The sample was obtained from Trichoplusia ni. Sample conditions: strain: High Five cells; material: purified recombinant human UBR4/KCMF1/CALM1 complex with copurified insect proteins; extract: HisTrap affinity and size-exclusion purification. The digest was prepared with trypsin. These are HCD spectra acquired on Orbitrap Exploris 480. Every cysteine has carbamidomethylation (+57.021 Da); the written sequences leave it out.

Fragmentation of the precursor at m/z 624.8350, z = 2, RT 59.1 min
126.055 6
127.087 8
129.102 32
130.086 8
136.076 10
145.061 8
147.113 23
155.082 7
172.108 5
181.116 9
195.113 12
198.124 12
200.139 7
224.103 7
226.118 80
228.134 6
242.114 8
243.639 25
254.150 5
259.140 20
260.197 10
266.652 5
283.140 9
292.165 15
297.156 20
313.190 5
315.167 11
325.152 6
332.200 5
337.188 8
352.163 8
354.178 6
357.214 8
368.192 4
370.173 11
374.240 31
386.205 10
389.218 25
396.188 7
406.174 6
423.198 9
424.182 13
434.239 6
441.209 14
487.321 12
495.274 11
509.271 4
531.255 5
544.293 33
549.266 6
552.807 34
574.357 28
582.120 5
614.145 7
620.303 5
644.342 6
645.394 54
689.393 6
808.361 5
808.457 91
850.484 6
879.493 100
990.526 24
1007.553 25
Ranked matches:
#1 SGPQAYASLNIK: 99%
Monoisotopic mass: 1247.6510 Da; Error: +3.6 ppm; Matched intensity: 78%; Backbone bonds with an ion: 10 of 11; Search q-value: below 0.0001; Protein match: Pre-mRNA 3'-end-processing factor FIP1 (LOC113492887, A0A7E5VDM3)
Marked peaks:
127.087  int(GP-28)
129.102  y1-18
130.086  y1-17
136.076  imm Y
145.061  b2
147.113  y1
155.082  int(GP)
198.124  int(PQ-28)
200.139  int(LN-28)
224.103  b3-18
226.118  int(PQ)
228.134  int(LN)
242.114  b3
260.197  y2
283.140  int(GPQ)
297.156  int(PQA)
315.167  int(SLN)
352.163  b4-18
354.178  int(GPQA)
357.214  y3-17
370.173  b4
374.240  y3
386.205  int(ASLN)
423.198  b5-18
424.182  b5-17
441.209  b5
487.321  y4
495.274  y9-18^2+
531.255  int(PQAYA)
544.293  y10-17^2+
552.807  y10^2+
574.357  y5
645.394  y6
808.457  y7
879.493  y8
990.526  y9-17
1007.553  y9